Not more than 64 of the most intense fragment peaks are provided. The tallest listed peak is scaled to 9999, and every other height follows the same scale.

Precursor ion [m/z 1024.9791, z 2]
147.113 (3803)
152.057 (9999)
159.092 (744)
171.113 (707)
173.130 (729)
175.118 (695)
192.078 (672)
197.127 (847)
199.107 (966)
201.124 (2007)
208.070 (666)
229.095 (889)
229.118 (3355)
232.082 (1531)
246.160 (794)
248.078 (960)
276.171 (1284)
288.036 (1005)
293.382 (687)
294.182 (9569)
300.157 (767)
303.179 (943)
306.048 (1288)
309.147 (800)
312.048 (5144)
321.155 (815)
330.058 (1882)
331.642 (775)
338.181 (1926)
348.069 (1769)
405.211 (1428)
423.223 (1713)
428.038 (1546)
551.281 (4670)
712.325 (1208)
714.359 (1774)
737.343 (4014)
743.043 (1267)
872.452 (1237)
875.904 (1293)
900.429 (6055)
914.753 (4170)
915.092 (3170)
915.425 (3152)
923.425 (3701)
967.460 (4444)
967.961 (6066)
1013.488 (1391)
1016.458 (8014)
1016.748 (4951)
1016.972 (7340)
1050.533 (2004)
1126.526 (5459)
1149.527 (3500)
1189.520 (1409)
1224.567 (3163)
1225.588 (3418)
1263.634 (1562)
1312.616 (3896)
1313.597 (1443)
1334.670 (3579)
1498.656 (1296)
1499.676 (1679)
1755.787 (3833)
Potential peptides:
1. DLAGSNRWPEWGEGAEFK (prob. 99%)
PTMs: none
Precursor mass error: +2.4 ppm
Share of listed intensity explained: 49%
Cleavages seen: 11 of 17
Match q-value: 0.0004
Taxon: Caulobacter vibrioides
Measured neutral mass: 2047.944 Da
Stretches of unproven order: G4-R7, P9-E10, G12-E13, G14-A15
Peak assignments: 147.113 [y1]; 159.092 [Imm-W]; 201.124 [a2]; 229.118 [b2]; 276.171 [y2-H2O]; 294.182 [y2]; 300.157 [b3]; 405.211 [y3-H2O]; 423.223 [y3]; 551.281 [y5]; 714.359 [b7]; 737.343 [y7]; 900.429 [b8]; 923.425 [y8]; 967.460 [y17^2]; 967.961 [y17^2 13C]; 1016.458 [parent-NH3^2]; 1126.526 [b10]; 1149.527 [y10]; 1312.616 [b11]; 1498.656 [b13]; 1755.787 [b16]

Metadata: This sample is of Caulobacter vibrioides NA1000 origin. Experimental condition: strain: NA1000; material: cells; genotype: wild type; time: exponential phase; medium: PYE; extract: SCX fraction, IMAC phosphopeptide enrichment. The peptides come from proteins digested with trypsin. How were the spectra acquired? On Q Exactive, using HCD.